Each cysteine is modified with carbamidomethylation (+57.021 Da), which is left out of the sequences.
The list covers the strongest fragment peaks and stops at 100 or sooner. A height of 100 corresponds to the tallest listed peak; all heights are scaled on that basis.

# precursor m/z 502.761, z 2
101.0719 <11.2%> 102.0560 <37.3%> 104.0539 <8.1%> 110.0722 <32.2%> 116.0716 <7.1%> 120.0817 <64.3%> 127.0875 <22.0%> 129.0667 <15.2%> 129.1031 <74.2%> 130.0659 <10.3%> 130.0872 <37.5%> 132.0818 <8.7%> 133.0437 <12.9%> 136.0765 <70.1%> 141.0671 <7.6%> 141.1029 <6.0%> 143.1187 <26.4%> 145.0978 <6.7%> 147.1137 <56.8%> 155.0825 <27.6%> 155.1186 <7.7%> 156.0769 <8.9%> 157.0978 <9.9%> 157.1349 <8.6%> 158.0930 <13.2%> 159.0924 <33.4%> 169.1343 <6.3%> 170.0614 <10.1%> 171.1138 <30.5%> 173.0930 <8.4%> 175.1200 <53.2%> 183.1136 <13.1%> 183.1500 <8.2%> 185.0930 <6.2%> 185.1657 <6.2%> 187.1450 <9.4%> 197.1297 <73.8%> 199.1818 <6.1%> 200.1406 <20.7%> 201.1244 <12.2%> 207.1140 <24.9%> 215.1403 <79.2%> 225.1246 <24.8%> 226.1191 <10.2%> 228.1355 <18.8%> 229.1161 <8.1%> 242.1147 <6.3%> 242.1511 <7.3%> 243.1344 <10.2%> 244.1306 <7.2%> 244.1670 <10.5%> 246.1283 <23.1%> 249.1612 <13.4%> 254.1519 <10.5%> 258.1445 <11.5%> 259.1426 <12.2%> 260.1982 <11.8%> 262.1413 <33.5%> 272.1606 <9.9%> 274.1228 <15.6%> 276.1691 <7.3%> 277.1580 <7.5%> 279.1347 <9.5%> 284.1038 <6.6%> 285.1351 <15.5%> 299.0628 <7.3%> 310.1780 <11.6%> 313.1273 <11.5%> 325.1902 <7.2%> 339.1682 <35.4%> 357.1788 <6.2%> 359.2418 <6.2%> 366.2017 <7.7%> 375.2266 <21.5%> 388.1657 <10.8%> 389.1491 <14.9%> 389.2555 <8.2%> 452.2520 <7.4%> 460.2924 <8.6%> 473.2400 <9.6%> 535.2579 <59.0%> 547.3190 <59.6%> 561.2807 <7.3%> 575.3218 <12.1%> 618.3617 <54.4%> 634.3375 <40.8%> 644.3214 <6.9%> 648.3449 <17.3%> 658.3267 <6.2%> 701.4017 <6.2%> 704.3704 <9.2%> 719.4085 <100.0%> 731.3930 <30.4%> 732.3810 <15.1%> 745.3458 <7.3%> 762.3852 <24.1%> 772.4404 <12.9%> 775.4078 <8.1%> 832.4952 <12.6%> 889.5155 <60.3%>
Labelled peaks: 147.1137 y1 +K, 262.1413 y2 +D, 375.2266 y3 +L, 535.2579 y4 +C, 648.3449 y5 +I, 762.3852 y6 +N, 243.1344 b2 +EL, 357.1788 b3 +N, 129.1031 y1-H2O, 130.0872 y1-NH3, 244.1306 y2-H2O, 225.1246 b2-H2O, 339.1682 b3-H2O, 452.2520 b4-H2O, 102.0560 a1, 215.1403 a2, 388.1657 internal NIC, 389.1491 internal CLD, 133.0437 Imm-C(cam)
Top hit: ELNICLDK
Reliability: almost certain
Close rivals: none
Modifications: only the fixed ones | Theoretical neutral mass: 1003.5008 Da | Explained intensity: 28% | Cleavages seen: 6 of 7 | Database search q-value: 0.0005 | Measured neutral mass: 1003.507 Da | Residues the ladder does not order: E1-L2
Probably mixed in: IGITASALTR/2 at m/z 501.80, with 171.1138 b2, 175.1200 y1, 276.1691 y2, 389.2555 y3, 460.2924 y4, 547.3190 y5, 618.3617 y6, 719.4085 y7, 832.4952 y8, 889.5155 y9

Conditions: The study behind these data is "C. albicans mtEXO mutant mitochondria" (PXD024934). Material from Candida albicans was analysed. Sample details: material: isolated mitochondria; extract: FASP trypsin digest. The protease used was trypsin. The instrument was LTQ Orbitrap Elite, and the fragmentation method was HCD.